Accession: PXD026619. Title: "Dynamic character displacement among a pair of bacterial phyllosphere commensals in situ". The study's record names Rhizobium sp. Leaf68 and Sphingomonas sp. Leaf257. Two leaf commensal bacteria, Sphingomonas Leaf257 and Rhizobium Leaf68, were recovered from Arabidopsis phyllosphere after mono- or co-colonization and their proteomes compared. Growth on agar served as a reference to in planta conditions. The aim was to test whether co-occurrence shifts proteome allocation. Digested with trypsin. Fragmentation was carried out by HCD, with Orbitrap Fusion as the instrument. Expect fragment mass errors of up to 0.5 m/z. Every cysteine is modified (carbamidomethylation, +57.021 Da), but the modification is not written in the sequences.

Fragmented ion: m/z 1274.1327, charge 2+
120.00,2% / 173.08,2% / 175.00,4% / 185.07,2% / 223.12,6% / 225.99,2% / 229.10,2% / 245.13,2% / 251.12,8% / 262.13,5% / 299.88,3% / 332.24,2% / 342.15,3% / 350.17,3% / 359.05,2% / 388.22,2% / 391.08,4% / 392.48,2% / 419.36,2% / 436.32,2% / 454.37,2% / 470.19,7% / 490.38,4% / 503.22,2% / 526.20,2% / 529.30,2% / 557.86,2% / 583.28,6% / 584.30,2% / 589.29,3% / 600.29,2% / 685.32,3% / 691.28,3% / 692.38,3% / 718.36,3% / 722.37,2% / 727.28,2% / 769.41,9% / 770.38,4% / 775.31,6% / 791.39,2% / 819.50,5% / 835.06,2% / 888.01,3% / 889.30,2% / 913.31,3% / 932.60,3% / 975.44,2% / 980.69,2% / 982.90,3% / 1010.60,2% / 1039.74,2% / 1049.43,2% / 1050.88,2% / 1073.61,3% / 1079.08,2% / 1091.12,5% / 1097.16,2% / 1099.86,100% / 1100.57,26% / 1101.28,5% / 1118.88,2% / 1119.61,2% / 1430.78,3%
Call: SYVPPFQLGEPMQGGAIGEVVESR
Confidence: 99%
Other candidates: none found
Calculated mass: 2546.2475 Da; Error: +1.3 ppm; Explained intensity: 61%; Residues whose order the peaks leave open: S1-Y2, P4-F6, G9-Q13, G14-I17
Interpreted peaks: 175.00 y1+, 262.13 y2+, 391.08 y3+, 490.38 y4+, 589.29 y5+, 718.36 y6+, 775.31 y7+, 1073.61 y11+, 1099.86 y21++, 251.12 b2+, 350.17 b3+, 691.28 b6+, 819.50 b7+, 932.60 b8+, 1100.57 b10-H2O+, 223.12 a2+, 419.36 a4+, 791.39 a7+